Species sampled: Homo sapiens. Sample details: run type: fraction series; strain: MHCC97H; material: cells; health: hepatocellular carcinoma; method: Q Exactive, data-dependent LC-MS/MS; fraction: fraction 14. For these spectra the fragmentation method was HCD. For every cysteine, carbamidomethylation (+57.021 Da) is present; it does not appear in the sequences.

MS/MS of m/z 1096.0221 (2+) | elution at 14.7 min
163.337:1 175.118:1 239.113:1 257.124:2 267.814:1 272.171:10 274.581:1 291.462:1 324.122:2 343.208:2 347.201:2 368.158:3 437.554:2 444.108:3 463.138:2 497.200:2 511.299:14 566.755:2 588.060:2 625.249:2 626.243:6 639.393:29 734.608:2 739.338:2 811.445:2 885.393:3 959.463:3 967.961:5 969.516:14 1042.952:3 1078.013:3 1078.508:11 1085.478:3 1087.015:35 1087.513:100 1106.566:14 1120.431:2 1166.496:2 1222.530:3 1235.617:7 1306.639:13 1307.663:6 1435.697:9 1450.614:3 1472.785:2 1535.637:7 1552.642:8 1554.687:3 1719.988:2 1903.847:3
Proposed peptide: QQQEELEAEHGTGDKPAAPR
Certainty: 99%
PTMs: none | Molecular formula: C90H143N29O35 | Monoisotopic mass: 2190.0301 Da | Error: -0.2 ppm | Matched intensity: 82% | Bonds covered: 12 of 19 | Neutral mass: 2190.030 Da | Order not fixed by the main ion series: Q3-L6, G11-T12, G13-D14, P16-A17
Marked peaks:
1087.513 → precursor-NH3²⁺
1087.015 → precursor-H2O²⁺
639.393 → y(6)
969.516 → y(10)
1106.566 → y(11)
511.299 → y(5)
1306.639 → y(13)
272.171 → y(2)
1435.697 → y(14)
1552.642 → b(14)
1235.617 → y(12)
1535.637 → b(14)-NH3
626.243 → b(5)-NH3
967.961 → y(18)²⁺
1222.530 → b(10)
1085.478 → b(9)
368.158 → b(3)-NH3
885.393 → b(7)
811.445 → y(8)
625.249 → b(5)-H2O
343.208 → y(3)
257.124 → b(2)
497.200 → b(4)-NH3
239.113 → b(2)-H2O
175.118 → y(1)